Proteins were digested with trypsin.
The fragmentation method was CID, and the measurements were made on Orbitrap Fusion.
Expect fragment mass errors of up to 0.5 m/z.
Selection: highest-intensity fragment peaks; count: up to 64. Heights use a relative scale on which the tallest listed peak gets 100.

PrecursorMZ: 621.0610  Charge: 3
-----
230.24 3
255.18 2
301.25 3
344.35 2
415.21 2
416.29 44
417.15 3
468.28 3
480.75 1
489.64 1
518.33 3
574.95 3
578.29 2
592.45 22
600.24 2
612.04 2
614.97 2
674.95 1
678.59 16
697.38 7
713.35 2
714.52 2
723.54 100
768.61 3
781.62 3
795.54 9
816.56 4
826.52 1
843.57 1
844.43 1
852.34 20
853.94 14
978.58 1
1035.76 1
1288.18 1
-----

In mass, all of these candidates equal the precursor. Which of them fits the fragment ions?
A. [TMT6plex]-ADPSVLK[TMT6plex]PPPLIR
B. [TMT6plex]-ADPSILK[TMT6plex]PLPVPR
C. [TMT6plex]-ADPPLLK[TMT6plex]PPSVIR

Choice B, [TMT6plex]-ADPSILK[TMT6plex]PLPVPR. Counting the matched b and y ions gives 6 for A, 16 for B and 5 for C.

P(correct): 0.99
Identified fragments: y4 = 468.28 | y6 = 678.59 | y7 = 1035.76 | y7^2 = 518.33 | y8^2 = 574.95 | y11^2 = 723.54 | b1 = 301.25 | b2 = 416.29 | b6 = 826.52 | b7^2 = 592.45 | b9^2 = 697.38 | b11^2 = 795.54 | y2-NH3 = 255.18 | y11-H2O^2 = 714.52 | b2+i = 417.15